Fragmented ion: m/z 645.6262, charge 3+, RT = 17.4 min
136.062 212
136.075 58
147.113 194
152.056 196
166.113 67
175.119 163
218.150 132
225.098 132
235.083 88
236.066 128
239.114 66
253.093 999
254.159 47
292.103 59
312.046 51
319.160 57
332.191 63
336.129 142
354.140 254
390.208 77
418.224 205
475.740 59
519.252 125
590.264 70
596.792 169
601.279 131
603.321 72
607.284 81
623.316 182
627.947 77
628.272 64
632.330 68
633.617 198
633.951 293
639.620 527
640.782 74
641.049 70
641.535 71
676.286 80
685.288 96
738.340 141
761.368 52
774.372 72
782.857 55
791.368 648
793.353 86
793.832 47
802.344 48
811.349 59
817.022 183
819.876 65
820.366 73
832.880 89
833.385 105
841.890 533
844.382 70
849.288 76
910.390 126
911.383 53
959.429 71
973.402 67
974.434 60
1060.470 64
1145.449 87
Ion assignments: 147.11 y1, 218.15 y2, 332.19 y3, 623.32 y6, 738.34 y7, 910.39 y9, 841.89 y16 2+, 253.09 b2, 354.14 b3, 607.28 b5, 791.37 b7, 685.29 b13 2+, 802.34 b15 2+, 782.86 y15-NH3 2+, 832.88 y16-H2O 2+, 833.39 y16-NH3 2+, 235.08 b2-H2O, 336.13 b3-H2O, 590.26 b5-NH3, 676.29 b13-H2O 2+, 793.83 b15-NH3 2+, 225.10 a2, 639.62 parent-H2O 3+, 239.11 HT internal, 254.16 PR internal
Top hit: DHTPRPSSFGDDGFSNAK - 0.99
Modifications: none | Formula: C82H119N25O30 | Theoretical neutral mass: 1933.8555 Da | Error: +0.7 ppm | Explained intensity: 56% | Bonds covered: 11 of 17 | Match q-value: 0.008 | From protein: DEAD-box RNA helicase-like protein (CCNA_01546, A0A0H3C896) | Observed mass: 1933.857 Da

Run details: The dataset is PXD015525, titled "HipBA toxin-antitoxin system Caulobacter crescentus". Organism: Caulobacter vibrioides NA1000. Sample details: strain: NA1000; material: cells; genotype: wild type; time: exponential phase; medium: PYE; extract: SCX fraction, IMAC phosphopeptide enrichment. The digestion used trypsin. These are HCD spectra acquired on Q Exactive.